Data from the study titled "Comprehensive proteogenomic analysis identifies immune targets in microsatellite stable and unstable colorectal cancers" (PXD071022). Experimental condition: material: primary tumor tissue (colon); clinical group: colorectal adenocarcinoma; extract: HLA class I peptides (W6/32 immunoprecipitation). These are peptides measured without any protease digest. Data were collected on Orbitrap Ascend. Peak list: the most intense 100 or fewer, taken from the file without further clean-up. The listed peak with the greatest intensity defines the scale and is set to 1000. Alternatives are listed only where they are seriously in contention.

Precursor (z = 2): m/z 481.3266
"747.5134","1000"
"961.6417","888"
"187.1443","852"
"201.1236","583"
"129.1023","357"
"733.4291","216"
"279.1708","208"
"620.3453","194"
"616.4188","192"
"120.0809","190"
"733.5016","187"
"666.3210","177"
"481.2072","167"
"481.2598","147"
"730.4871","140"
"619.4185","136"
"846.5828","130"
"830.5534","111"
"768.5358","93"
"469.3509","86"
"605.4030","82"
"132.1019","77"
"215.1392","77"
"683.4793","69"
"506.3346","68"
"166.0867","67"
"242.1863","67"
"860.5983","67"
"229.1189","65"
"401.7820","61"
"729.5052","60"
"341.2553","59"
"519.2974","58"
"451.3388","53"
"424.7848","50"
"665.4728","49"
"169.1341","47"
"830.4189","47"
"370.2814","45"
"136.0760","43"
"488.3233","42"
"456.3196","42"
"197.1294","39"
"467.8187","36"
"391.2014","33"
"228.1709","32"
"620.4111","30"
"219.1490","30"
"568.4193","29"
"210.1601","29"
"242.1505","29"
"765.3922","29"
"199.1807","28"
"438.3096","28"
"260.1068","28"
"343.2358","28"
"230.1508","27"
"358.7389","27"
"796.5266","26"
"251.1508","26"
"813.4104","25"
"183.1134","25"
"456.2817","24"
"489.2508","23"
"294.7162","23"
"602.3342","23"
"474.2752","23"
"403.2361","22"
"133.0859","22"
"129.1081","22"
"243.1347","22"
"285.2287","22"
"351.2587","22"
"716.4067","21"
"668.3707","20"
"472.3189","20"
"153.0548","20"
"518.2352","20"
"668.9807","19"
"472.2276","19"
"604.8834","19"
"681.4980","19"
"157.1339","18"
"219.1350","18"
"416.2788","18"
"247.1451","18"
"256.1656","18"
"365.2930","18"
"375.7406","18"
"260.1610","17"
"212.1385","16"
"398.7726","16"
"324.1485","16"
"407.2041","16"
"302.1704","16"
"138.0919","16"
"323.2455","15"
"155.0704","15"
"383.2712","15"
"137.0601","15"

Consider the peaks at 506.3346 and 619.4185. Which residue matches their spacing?
Delta = 113.0839; match: leucine or isoleucine (L/I) (residue mass 113.0841).

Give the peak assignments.
132.1019 y1+, 279.1708 y2+, 506.3346 y4+, 619.4185 y5+, 747.5134 y6+, 860.5983 y7+, 215.1392 b2+, 343.2358 b3+, 456.3196 b4+, 683.4793 b6+, 830.5534 b7+, 488.3233 y4-H2O+, 730.4871 y6-NH3+, 197.1294 b2-H2O+, 438.3096 b4-H2O+, 665.4728 b6-H2O+, 187.1443 a2+, 472.3189 parent-H2O++, 961.6417 parent+, 341.2553 internal LKV, 370.2814 internal KLK, 469.3509 internal KLKV, 120.0809 imm F

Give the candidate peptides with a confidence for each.
TIKLKVFL
Probability correct: 0.99

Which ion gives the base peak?
m/z 747.5134, ion y6+, the last 6 residues (KLKVFL), charge 1+.

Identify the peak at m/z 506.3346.
The annotation at m/z 506.3346 is y4+, which stands for the last 4 residues (KVFL), charge 1+.

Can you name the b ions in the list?
b2, b3, b4, b6 and b7.